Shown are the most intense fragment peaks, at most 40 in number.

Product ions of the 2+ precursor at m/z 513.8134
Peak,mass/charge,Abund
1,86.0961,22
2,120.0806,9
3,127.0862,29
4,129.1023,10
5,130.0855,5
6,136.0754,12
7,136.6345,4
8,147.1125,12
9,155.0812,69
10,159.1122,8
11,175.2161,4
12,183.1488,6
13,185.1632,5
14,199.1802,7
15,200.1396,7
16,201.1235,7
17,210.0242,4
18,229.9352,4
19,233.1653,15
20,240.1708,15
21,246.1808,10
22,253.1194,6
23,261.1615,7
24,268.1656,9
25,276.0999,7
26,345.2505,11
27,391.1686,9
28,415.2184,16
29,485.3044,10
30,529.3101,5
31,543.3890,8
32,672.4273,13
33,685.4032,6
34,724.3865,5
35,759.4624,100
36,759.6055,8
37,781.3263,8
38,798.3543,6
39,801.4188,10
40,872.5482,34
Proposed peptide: GPISEVVVVK
ID confidence: 99%
Alternatives: none
Molecular formula: C47H83N11O14 | Calculated mass: 1025.6121 Da | Error: +0.1 ppm | Intensity explained: 70% | Bonds covered: 8 of 9 | Source protein: RNA-binding protein 3 (RBM3, P98179) | Position in protein: 30-39 | Protein's organism: Homo sapiens | Observed mass: 1025.612 Da | Stretches of unproven order: none
Fragment annotation: y(7) at 759.46, b(2) at 155.08, y(8) at 872.55, a(2) at 127.09, L/I immonium at 86.10, internal SEVV at 415.22, a(3) at 240.17, y(6) at 672.43, y(1) at 147.11, y(3) at 345.25, y(2) at 246.18, y(9)(2+) at 485.30, y(1)-18 at 129.10, b(3) at 268.17, y(5) at 543.39, internal IS at 201.12, y(1)-17 at 130.09

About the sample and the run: Species of origin: Homo sapiens. Experimental condition: strain: HEK293T; material: cells; genotype: overexpression of FLAG-tagged LARS; extract: anti-FLAG affinity purification, in-gel digest of LARS band. Cleavage enzyme: trypsin. The instrument was Orbitrap Eclipse.